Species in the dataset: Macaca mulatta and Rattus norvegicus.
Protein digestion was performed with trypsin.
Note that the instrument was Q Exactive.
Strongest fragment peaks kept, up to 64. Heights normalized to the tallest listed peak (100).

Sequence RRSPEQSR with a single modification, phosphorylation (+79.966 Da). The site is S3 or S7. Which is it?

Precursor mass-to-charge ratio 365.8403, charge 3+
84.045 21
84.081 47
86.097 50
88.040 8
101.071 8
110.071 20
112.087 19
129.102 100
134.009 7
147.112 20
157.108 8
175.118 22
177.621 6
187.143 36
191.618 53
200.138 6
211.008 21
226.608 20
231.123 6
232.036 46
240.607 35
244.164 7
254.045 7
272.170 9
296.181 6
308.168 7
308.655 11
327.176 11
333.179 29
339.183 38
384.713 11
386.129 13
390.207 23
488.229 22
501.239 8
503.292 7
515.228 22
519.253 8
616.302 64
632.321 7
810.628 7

Placement on S3 fits b3^2 at 240.607, y3 at 390.207 and y5 at 616.302; placement on S7 does not. The modification is placed on S3, which gives RRS[Phospho]PEQSR.

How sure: confident
Explained peaks:
84.05: Imm-E-H2O
101.07: Imm-Q
112.09: Imm-R-NH3
157.11: b2^2
175.12: y1
191.62: b3-H3PO4^2
240.61: b3^2
296.18: b2-NH3
308.66: y5^2
333.18: parent-H3PO4^3
390.21: y3
501.24: y4-H2O
519.25: y4
616.30: y5